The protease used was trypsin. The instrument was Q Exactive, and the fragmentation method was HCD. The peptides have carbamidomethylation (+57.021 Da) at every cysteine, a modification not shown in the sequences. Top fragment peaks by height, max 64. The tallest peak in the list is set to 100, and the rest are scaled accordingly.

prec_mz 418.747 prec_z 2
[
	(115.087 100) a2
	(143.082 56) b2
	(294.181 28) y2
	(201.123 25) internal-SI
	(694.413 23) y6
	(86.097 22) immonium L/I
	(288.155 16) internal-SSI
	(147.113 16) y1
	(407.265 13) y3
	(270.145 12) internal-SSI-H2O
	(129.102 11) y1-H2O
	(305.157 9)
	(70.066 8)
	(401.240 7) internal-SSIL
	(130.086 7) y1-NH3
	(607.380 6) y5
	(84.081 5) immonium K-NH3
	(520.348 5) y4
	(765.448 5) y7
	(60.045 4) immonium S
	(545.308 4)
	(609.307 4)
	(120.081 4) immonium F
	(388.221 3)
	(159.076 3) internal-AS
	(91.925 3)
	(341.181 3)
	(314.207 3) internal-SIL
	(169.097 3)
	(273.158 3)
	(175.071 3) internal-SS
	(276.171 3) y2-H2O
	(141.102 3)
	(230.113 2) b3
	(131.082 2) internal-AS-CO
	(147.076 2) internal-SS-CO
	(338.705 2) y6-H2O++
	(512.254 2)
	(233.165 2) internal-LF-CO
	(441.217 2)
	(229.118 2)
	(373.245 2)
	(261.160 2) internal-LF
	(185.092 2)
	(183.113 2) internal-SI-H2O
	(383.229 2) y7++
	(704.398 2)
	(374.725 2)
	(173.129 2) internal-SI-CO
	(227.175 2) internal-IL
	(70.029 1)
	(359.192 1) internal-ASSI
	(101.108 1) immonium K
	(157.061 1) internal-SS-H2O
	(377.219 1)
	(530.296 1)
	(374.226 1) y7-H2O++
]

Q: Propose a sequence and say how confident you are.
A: AASSILFK
Confidence: 0.99
Close rivals: none close

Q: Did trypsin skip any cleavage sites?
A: No.

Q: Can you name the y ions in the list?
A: y1, y2, y3, y4, y5, y6 and y7.

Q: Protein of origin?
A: Large ribosomal subunit protein uL22 (rplV, A3DJH7, Acetivibrio thermocellus), residues 56 to 63.